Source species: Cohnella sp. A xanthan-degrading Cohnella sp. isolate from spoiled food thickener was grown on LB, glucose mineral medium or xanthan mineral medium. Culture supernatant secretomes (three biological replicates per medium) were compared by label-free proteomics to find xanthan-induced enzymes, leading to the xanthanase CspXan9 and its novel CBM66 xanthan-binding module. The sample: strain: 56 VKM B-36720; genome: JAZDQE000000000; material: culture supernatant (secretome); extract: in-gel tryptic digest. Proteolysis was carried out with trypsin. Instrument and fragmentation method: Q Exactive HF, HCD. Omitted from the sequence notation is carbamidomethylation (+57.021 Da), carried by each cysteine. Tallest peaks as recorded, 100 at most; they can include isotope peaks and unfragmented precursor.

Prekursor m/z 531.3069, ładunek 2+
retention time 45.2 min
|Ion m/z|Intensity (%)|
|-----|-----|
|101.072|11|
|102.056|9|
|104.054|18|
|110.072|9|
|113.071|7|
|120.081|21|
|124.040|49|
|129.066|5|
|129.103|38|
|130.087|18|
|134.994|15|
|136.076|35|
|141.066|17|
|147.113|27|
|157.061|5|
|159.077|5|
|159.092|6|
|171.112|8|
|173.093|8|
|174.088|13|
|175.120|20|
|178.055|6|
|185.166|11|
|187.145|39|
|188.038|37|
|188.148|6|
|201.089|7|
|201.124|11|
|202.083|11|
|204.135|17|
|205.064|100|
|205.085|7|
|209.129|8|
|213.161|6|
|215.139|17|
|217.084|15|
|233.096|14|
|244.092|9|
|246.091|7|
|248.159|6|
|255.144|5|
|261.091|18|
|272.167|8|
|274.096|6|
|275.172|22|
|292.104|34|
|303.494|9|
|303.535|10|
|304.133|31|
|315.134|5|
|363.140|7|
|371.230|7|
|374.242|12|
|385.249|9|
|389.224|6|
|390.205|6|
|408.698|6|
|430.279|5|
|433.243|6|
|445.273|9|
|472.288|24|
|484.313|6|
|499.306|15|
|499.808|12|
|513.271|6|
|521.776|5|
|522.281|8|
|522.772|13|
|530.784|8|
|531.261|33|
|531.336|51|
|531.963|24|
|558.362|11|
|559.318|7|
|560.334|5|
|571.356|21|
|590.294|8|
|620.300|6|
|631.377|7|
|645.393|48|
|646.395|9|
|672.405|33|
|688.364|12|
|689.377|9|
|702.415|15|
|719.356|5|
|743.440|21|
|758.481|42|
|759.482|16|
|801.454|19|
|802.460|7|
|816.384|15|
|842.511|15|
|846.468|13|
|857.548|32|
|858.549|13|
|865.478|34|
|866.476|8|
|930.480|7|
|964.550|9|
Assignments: 147.11 y1 +K, 204.14 y2 +G, 275.17 y3 +A, 374.24 y4 +V, 445.27 y5 +A, 558.36 y6 +I, 645.39 y7 +S, 758.48 y8 +L, 857.55 y9 +V, 205.06 b2 +GM[+15.9949], 304.13 b3 +V, 688.36 b7, 129.10 y1-H2O, 130.09 y1-NH3, 371.23 y8-NH3^2+, 141.07 b2-CH4SO, 499.31 prec-CH4SO^2+, 104.05 imm. M, 499.81 prec-CH4SO^2+ isotope, 646.40 y7 isotope, 759.48 y8 isotope, 858.55 y9 isotope
Peptide: GM[+15.9949]VLSIAVAGK
Conf.: 99%
Other candidates: nothing close
Molecular formula: C46H84N12O14S
Calculated monoisotopic mass: 1060.5951 Da
Cleavages seen: 9 of 10
Precursor neutral mass: 1060.599 Da
Order taken from the database: G1-M2
Probably co-isolated: NSADQLVYAADKAVK, charge 3, m/z 531.62; its peaks: 202.08 b2, 631.38 y6, 702.42 y7, 865.48 y8, 964.55 y9